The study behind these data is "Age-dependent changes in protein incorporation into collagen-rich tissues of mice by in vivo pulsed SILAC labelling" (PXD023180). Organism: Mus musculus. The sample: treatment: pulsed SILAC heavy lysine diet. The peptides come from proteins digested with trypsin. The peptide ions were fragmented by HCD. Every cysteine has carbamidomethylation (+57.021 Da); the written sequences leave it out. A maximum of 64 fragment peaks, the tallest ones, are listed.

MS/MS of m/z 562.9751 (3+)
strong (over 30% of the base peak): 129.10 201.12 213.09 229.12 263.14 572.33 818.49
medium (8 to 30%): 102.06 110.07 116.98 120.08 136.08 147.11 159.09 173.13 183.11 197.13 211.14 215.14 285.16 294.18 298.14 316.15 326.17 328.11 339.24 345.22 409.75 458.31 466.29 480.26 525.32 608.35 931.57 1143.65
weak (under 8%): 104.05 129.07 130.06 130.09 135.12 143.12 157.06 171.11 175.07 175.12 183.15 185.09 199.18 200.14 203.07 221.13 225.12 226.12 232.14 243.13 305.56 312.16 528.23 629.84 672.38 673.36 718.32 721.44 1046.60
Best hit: VEISDPDLPLKWFK (confidence 0.99)
Elemental formula: C81H123N17O22
Matched intensity: 74%
Bond coverage: 12 of 13
From protein: Myosin-binding protein C, fast-type (Mybpc2, Q5XKE0)
Residues: 273-286
Species: Mus musculus
Neutral mass: 1685.903 Da
Explained peaks:
102.06 → E immonium
120.08 → F immonium
129.10 → y1-H2O
130.09 → y1-NH3
147.11 → y1
159.09 → W immonium
175.07 → int SD-CO
183.15 → int LP-CO
185.09 → int DP-CO
201.12 → a2
203.07 → int SD
211.14 → int LP
213.09 → int DP
215.14 → int EI-CO
225.12 → int EI-H2O
229.12 → b2
243.13 → int EI
294.18 → y2
298.14 → int ISD-H2O
316.15 → int ISD
326.17 → int PDL
328.11 → int DPD
339.24 → int PLK
409.75 → y6²⁺
466.29 → y7²⁺
480.26 → y3
525.32 → int PLKW
572.33 → y9²⁺
608.35 → y4
629.84 → y10²⁺
672.38 → int PLKWF
673.36 → y11²⁺
721.44 → y5
818.49 → y6
931.57 → y7
1046.60 → y8
1143.65 → y9